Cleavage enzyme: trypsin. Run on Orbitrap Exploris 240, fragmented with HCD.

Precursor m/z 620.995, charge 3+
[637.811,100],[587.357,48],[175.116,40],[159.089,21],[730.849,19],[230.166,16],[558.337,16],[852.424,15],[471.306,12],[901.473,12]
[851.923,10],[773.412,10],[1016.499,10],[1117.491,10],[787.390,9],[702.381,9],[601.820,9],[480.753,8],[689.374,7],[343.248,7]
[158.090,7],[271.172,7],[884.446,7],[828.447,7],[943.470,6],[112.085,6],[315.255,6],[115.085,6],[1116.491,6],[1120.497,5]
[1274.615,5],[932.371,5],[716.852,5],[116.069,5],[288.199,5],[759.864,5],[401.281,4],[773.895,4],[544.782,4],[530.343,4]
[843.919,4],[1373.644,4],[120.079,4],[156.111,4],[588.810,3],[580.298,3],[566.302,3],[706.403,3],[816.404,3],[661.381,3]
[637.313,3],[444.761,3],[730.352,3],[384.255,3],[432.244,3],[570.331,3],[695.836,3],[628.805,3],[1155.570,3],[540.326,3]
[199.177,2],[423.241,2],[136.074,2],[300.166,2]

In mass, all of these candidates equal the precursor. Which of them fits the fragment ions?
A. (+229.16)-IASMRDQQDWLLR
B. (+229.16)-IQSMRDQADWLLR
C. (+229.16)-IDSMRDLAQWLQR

(+229.16)-IQSMRDQADWLLR, listed as B.

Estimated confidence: 99%
Matched peaks:
- 112.085: imm(R-NH3)
- 158.090: y1-NH3
- 159.089: imm(W)
- 175.116: y1
- 230.166: tag ion
- 271.172: y2-NH3
- 288.199: y2
- 300.166: WL internal
- 315.255: a1
- 343.248: b1
- 384.255: y3-NH3
- 401.281: y3
- 423.241: b5²⁺
- 471.306: b2
- 480.753: b6²⁺
- 530.343: a3
- 540.326: b3-H2O
- 544.782: b7²⁺
- 558.337: b3
- 570.331: y4-NH3
- 580.298: b8²⁺
- 587.357: y4
- 628.805: b9-H2O²⁺
- 637.811: b9²⁺
- 661.381: a4
- 689.374: b4
- 695.836: y11²⁺
- 702.381: y5
- 730.849: b10²⁺
- 759.864: y12²⁺
- 773.412: y6
- 787.390: b11²⁺
- 828.447: b5-NH3
- 884.446: y7-NH3
- 901.473: y7
- 943.470: b6-NH3
- 1016.499: y8
- 1155.570: y9-NH3
- 1274.615: b9
- 1373.644: y11-NH3